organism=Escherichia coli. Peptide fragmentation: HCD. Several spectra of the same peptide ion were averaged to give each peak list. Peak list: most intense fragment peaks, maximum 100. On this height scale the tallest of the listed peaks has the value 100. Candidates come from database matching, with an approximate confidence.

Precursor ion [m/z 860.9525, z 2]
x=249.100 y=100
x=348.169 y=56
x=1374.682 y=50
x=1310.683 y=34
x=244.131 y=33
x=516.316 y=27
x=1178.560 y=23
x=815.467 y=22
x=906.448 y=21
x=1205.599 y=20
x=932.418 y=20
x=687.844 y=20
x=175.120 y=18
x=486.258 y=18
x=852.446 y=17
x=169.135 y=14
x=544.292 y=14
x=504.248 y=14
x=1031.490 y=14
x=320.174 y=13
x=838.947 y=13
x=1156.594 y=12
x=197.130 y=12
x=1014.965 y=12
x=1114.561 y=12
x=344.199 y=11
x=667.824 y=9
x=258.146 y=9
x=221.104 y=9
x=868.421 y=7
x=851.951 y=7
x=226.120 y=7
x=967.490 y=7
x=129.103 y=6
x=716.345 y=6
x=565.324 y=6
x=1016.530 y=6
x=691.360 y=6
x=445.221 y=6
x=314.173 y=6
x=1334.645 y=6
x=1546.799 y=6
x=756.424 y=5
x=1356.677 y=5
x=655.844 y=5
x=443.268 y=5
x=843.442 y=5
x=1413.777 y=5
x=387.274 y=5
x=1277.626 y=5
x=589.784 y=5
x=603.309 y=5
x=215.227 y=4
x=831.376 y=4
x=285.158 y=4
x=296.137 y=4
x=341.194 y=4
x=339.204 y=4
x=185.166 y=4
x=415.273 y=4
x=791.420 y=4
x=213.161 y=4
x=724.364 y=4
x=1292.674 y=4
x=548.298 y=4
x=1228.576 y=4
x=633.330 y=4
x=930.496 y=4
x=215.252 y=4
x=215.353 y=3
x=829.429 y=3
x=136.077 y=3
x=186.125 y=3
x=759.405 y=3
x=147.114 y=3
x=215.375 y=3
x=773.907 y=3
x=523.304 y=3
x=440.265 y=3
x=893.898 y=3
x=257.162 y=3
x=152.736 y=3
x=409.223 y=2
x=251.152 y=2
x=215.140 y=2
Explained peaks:
- y1 +R, 175.120
- y3 +IV, 387.274
- y4 +E, 516.316
- y7 +ALD, 815.467
- y8 +D, 930.496
- y10 +PE, 1156.594
- b3 +TGH, 296.137
- b4 +L, 409.223
- b5 +R, 565.324
- b7 +PE, 791.420
- b8 +D, 906.448
- b11 +ALD, 1205.599
- b11^2, 603.309
- b12 +E, 1334.645
- b12^2, 667.824
- b13^2 +I, 724.364
- b14 +V, 1546.799
- b14^2, 773.907
- y2-NH3, 257.162
- b5-NH3, 548.298
- prec-H2O^2, 851.951
- prec-NH3^2, 852.446
Top hit: TGHLRPEDALDEIVR
Posterior probability: 99%
Modified residues: none | Calculated mass: 1719.8904 Da | Bond coverage: 9 of 14 | Order not fixed by the main ion series: T1-H3, P6-E7, A9-D11